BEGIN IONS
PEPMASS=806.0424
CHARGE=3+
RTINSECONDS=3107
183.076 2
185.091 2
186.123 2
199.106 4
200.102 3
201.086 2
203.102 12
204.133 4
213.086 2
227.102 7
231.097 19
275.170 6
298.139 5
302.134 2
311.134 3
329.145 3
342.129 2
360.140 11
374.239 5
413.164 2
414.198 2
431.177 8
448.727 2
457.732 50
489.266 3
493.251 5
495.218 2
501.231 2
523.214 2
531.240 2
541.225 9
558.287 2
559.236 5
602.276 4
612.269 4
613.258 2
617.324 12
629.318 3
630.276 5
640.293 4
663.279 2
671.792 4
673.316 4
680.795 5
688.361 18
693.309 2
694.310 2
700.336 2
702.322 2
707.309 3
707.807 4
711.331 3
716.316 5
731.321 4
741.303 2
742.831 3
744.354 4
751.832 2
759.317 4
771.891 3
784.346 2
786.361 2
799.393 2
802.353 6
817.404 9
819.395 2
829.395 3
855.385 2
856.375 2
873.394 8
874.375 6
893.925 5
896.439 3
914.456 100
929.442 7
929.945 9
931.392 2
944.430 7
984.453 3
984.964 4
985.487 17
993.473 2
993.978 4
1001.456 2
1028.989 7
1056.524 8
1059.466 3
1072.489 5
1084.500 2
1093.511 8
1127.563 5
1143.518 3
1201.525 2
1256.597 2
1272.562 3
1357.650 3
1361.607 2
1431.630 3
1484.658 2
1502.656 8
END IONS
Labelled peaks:
  204.133 y2 +GK
  275.170 y3 +A
  374.239 y4 +V
  489.266 y5 +D
  617.324 y7 +GA
  688.361 y8 +A
  817.404 y9 +E
  914.456 y10 +P
  457.732 y10 2+
  985.487 y11 +A
  493.251 y11 2+
  1056.524 y12 +A
  1127.563 y13 +A
  1357.650 y15 +TE
  771.891 y17 2+ +GK
  893.925 y19 2+ +ED
  929.442 y20 2+ +A
  993.473 y21 2+ +Q
  1028.989 y22 2+ +A
  1093.511 y23 2+ +E
  231.097 b2 +TE
  360.140 b3 +E
  431.177 b4 +A
  559.236 b5 +Q
  630.276 b6 +A
  759.317 b7 +E
  1059.466 b10 +DGK
  680.795 b13 2+ +TEA
  1431.630 b14 +A
  716.316 b14 2+
  1502.656 b15 +A
  751.832 b15 2+
  186.123 y2-H2O
  799.393 y9-H2O
  896.439 y10-H2O
  448.727 y10-H2O 2+
  984.964 y21-NH3 2+
  1084.500 y23-H2O 2+
  213.086 b2-H2O
  342.129 b3-H2O
  413.164 b4-H2O
  541.225 b5-H2O
  741.303 b7-H2O
  671.792 b13-H2O 2+
  707.309 b14-H2O 2+
  707.807 b14-NH3 2+
  1484.658 b15-H2O
  742.831 b15-H2O 2+
  203.102 a2
  531.240 a5
  602.276 a6
  731.321 a7
  183.076 int EA-H2O
  199.106 int PE-CO
  200.102 int AQ
  201.086 int EA
  227.102 int PE
  298.139 int APE
  302.134 int TEA
  311.134 int EAQ-H2O
  329.145 int EAQ
  929.945 y20 2+ isotope
  993.978 y21 2+ isotope
Potential peptides:
* TEEAQAEDGKTEAAAPEAGADVAGK (prob. 0.99)
Elemental formula: C98H158N28O43
Calculated mass: 2415.1038 Da
Bond coverage: 19 of 24
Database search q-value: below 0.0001
Residues the ladder does not order: T1-E2, G9-K10, T11-E12, G19-A20, G24-K25

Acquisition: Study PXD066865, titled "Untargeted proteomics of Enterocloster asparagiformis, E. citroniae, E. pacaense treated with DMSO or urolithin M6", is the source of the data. Recorded for this sample: material: cell lysate; treatment: vehicle (DMSO); time: 4 h. Digest: trypsin. Instrument of acquisition: Orbitrap Fusion.